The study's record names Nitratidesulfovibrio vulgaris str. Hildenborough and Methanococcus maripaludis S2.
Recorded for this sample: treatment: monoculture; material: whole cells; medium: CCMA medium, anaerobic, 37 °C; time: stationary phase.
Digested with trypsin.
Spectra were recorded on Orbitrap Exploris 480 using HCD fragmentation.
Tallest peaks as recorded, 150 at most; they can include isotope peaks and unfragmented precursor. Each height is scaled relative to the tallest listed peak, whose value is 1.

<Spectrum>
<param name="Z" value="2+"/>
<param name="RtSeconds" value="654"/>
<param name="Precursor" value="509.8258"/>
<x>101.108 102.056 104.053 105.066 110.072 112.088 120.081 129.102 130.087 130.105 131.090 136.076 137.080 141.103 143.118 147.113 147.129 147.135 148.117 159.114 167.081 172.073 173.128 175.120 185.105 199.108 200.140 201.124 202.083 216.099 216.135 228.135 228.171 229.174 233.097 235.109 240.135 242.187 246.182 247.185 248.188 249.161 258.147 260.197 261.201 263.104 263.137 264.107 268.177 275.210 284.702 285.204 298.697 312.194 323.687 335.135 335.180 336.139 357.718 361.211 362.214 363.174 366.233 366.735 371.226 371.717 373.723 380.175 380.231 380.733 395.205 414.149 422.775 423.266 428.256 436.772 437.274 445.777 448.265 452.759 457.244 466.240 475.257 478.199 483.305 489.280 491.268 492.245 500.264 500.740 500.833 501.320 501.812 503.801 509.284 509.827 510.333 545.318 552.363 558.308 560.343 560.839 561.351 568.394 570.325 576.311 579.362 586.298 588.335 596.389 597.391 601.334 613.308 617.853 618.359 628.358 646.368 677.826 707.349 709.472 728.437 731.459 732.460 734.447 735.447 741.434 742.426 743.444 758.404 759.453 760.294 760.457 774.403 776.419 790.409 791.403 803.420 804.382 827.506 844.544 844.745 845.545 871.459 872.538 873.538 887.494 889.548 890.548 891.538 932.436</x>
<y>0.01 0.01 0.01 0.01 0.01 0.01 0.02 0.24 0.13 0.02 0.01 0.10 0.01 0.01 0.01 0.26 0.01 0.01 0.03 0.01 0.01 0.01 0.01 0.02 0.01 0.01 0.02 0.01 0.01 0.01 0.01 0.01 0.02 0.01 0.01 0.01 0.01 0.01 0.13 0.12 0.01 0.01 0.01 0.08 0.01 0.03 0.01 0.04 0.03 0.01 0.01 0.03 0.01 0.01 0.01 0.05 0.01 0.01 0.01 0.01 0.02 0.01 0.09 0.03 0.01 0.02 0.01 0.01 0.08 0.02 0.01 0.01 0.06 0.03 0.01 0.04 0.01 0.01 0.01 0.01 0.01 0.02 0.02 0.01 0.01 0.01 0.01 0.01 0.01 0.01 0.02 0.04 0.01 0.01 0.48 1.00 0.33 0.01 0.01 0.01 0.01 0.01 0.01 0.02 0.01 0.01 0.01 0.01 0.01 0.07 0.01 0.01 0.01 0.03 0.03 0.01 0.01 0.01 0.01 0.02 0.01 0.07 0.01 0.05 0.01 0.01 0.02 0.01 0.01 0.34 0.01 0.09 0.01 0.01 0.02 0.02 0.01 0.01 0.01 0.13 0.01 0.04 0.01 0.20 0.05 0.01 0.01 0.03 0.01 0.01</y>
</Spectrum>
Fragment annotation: 101.108 is a1; 112.088 is Imm-R-NH3; 129.102 is y1-H2O; 130.087 is y1-NH3; 130.105 is y1-H2O 13C; 131.090 is y1-NH3 13C; 136.076 is Imm-Y; 137.080 is Imm-Y 13C; 147.113 is y1; 148.117 is y1 13C; 199.108 is int(PT); 242.187 is y2-H2O; 260.197 is y2; 261.201 is y2 13C; 268.177 is b2-NH3; 285.204 is b2; 298.697 is b5++; 312.194 is int(PTL); 371.226 is b6-H2O++; 371.717 is b6-NH3++; 380.231 is b6++; 380.733 is b6++ 13C; 428.256 is b7-NH3++; 436.772 is b7++; 437.274 is b7++ 13C; 445.777 is y7++; 475.257 is int(PTLY); 483.305 is b4; 509.827 is parent++; 510.333 is parent++ 13C; 568.394 is a5; 579.362 is b5-NH3; 596.389 is b5; 597.391 is b5 13C; 731.459 is a6; 732.460 is a6 13C; 734.447 is y6; 735.447 is y6 13C; 742.426 is b6-NH3; 759.453 is b6; 760.457 is b6 13C; 844.544 is a7; 845.545 is a7 13C; 872.538 is b7; 873.538 is b7 13C; 890.548 is y7
Suggested sequence: KRPTLYIK
Estimated confidence: fairly high, 95%
Next best: none found
Modifications: none
Monoisotopic mass: 1017.6335 Da
Intensity explained: 65%
Cleavages seen: 6 of 7
From protein: Uncharacterized protein (MMP0048, Q6M169)
Location: 3-10
Neutral mass: 1017.637 Da